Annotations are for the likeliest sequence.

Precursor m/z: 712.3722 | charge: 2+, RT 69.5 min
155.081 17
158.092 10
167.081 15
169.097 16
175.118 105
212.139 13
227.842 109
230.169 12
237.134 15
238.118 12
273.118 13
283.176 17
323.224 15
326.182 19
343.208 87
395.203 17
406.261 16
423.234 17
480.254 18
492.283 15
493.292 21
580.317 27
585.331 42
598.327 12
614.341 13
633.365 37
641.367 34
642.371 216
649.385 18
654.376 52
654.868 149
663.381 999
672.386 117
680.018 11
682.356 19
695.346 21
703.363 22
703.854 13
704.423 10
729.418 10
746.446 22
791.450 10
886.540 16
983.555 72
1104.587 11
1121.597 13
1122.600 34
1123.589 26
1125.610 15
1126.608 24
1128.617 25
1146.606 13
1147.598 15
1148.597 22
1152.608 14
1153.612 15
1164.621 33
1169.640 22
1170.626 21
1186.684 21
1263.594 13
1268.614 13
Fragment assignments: 158.092 is y1-NH3, 169.097 is PA internal, 175.118 is y1, 326.182 is y3-NH3, 343.208 is y3, 406.261 is b1, 492.283 is b7-H3PO4 2+, 493.292 is b2, 580.317 is y6-H3PO4, 663.381 is p-H3PO4 2+, 703.363 is p-H2O 2+, 703.854 is p-NH3 2+, 729.418 is b4-NH3, 746.446 is b4, 983.555 is b7-H3PO4
Proposed sequence: [TMTpro]-TSPRPAS[Phospho]PAR (prob. 0.99)
Mods: a TMTpro tag on the N-terminus and phosphorylation on S7; Molecular formula: C51[13C]7H100N17[15N]2O20P; Theoretical neutral mass: 1422.7305 Da; Precursor mass error: -0.5 ppm; Share of listed intensity explained: 51%; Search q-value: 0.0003; Organism: Homo sapiens; Residues whose order the peaks leave open: P3-R4, P5-S7, P8-A9

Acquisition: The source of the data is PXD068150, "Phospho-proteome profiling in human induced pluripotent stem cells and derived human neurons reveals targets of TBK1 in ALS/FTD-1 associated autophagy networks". Sampled organism(s): Homo sapiens. Proteins were subjected to digestion with trypsin. Note that fragmentation was by HCD.